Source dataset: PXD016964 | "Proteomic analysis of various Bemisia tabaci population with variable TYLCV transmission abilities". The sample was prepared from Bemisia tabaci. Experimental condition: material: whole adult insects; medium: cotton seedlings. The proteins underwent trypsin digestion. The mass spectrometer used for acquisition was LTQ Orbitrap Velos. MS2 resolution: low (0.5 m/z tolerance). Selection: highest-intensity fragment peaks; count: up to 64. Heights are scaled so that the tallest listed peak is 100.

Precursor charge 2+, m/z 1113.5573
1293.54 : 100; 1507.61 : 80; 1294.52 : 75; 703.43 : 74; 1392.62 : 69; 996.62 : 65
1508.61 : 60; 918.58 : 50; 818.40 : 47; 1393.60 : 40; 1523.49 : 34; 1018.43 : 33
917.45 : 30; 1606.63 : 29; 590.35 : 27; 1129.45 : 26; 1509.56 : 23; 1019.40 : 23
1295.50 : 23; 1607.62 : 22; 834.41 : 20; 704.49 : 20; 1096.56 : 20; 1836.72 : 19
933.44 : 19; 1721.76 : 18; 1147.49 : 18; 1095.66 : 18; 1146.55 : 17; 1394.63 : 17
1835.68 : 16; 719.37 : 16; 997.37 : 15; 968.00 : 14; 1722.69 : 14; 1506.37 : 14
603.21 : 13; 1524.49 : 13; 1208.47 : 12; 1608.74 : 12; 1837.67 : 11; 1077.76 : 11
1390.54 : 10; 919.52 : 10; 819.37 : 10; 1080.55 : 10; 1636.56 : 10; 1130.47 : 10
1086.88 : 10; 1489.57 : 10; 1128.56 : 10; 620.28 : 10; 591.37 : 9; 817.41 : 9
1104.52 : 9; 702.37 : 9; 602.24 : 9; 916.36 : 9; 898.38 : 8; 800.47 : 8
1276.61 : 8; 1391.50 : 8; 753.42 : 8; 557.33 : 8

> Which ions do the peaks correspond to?
590.35 y4 | 591.37 y4 isotope | 602.24 b6-18 | 603.21 b6-17 | 620.28 b6 | 702.37 b7-17 | 703.43 y5 | 704.49 y5 isotope | 719.37 b7 | 817.41 b8-17 | 818.40 y6 | 819.37 y6 isotope | 834.41 b8 | 916.36 b9-17 | 917.45 y7 | 918.58 y15^2 | 933.44 b9 | 968.00 y16^2 | 996.62 y17^2 | 1018.43 y8 | 1019.40 y8 isotope | 1080.55 b10 | 1104.52 p-18^2 | 1128.56 y9-18 | 1129.45 y9-17 | 1130.47 y9-17 isotope | 1146.55 y9 | 1208.47 b11 | 1276.61 y10-17 | 1293.54 y10 | 1294.52 y10 isotope | 1390.54 b13-18 | 1391.50 b13-18 isotope | 1392.62 y11 | 1393.60 y11 isotope | 1507.61 y12 | 1508.61 y12 isotope | 1523.49 b14 | 1524.49 b14 isotope | 1606.63 y13 | 1607.62 y13 isotope | 1636.56 b15 | 1721.76 y14 | 1722.69 y14 isotope | 1835.68 y15 | 1836.72 y15 isotope

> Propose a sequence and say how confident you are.
AYGVNDVDVFQTVDLWEKK, 0.99

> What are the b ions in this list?
b6, b7, b8, b9, b10, b11, b14 and b15.